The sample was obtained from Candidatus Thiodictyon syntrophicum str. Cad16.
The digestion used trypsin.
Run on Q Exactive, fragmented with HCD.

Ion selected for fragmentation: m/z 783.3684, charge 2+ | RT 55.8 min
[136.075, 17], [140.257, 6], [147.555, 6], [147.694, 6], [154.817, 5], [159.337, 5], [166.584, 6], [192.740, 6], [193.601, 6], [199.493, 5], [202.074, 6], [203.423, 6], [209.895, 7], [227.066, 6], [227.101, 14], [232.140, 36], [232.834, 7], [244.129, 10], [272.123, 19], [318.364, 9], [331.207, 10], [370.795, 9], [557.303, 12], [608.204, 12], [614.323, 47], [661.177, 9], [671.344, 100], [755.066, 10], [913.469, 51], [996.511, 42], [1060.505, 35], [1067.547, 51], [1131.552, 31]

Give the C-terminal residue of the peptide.
R (arginine).

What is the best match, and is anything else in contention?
{"DGVYAM(ox)ELGGPEVGR": 0.99}

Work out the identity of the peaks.
671.344 y7, 1067.547 y11-CH4SO, 913.469 y9, 614.323 y6, 996.511 y10-CH4SO, 232.140 y2, 1060.505 y10, 1131.552 y11, 272.123 b3, 136.075 Imm-Y, 227.101 internal PE, 557.303 y5, 244.129 a3, 331.207 y3

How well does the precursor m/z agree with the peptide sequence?
The error is +2.0 ppm relative to the theoretical m/z of 783.3669.

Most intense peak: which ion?
The annotation at m/z 671.344 is y7, which stands for the last 7 residues (GGPEVGR), charge 1+.

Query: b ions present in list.
b3.